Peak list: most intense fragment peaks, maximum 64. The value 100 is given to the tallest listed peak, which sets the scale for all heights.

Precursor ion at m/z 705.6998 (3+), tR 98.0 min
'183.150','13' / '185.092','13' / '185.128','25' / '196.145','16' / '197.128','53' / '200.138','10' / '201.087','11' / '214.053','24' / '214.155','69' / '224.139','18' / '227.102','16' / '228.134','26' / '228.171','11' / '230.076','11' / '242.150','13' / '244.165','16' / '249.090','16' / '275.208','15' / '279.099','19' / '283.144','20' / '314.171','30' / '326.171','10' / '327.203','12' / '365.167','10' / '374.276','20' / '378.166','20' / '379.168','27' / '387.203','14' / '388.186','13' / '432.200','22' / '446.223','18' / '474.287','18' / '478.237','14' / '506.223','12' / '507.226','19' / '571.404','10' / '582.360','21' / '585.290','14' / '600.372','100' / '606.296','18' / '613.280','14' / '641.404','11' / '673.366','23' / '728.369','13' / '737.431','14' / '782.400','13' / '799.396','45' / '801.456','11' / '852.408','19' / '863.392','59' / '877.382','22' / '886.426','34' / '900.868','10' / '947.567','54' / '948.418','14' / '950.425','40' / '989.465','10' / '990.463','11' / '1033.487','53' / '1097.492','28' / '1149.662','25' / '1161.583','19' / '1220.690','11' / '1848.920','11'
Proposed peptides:
1. QIYFDNNATTPLHPEVKK, probability 99%
Molecular formula: C96H147N25O29
Precursor error: -1.0 ppm
Explained intensity: 34%
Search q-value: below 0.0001
Protein match: cysteine desulfurase (iscS, Q8KB03)
Protein positions: 5-22
Organism: Chlorobaculum tepidum
Order not fixed by the main ion series: Q1-I2, Y3-N7, P11-L12, P14-E15
Labelled peaks: 600.372 = y5; 214.155 = a2; 947.567 = y8; 1149.662 = y10; 673.366 = int(PLHPEV); 877.382 = b7-H2O; 582.360 = y5-H2O; 374.276 = y3; 474.287 = y8^2+; 224.139 = b2-H2O; 275.208 = y2; 948.418 = b8-H2O; 737.431 = y6; 387.203 = b3-H2O; 242.150 = b2; 388.186 = b3-NH3; 1220.690 = y11; 326.171 = int(PEV)

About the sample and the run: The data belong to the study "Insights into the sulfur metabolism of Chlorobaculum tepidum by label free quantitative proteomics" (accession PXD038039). The analysed material came from Chlorobaculum tepidum TLS. Sample conditions: material: whole cell lysate; time: 40 hours post incubation. The proteins had been digested by trypsin. MS/MS fragmentation: HCD.